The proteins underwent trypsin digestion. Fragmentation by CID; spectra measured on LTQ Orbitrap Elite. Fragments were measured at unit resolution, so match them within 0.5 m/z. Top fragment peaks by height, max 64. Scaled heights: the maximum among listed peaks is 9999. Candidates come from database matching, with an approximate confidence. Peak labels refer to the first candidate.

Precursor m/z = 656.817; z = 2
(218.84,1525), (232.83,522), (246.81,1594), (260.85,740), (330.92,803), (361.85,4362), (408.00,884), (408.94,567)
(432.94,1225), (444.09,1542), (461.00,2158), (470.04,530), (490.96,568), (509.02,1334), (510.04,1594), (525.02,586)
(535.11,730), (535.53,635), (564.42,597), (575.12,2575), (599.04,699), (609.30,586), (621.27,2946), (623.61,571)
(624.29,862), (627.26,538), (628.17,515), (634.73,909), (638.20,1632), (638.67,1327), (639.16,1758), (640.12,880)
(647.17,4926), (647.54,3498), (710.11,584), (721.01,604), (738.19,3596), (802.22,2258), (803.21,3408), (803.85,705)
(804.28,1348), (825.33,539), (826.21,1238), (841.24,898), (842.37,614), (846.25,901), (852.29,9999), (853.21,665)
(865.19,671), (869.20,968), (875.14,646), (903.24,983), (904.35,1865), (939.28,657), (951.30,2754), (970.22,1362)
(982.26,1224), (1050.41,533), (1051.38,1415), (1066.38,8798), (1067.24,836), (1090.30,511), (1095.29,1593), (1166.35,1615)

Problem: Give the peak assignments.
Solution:
- 330.92: y3 +LAK
- 444.09: y4 +L
- 738.19: y6 +YM
- 852.29: y7 +N
- 951.30: y8 +V
- 1066.38: y9 +D
- 599.04: y10²⁺ +M
- 246.81: b2 +DM
- 361.85: b3 +D
- 461.00: b4 +V
- 869.20: b7 +NYM
- 982.26: b8 +L
- 1095.29: b9 +L
- 1166.35: b10 +A
- 721.01: b6-NH3
- 218.84: a2
- 432.94: a4
- 710.11: a6
- 575.12: y5 or b5
- 647.54: precursor-H2O²⁺
- 853.21: y7 M+1
- 1067.24: y9 M+1

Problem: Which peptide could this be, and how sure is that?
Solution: DMDVNYMLLAK
Assignment confidence: 99%

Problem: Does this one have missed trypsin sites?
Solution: No missed cleavages.

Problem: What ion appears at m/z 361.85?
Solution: Ion b3 is the peak at m/z 361.85: the first 3 residues (DMD), charge 1+.

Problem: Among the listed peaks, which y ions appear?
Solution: y3, y4, y6, y7, y8, y9 and y10.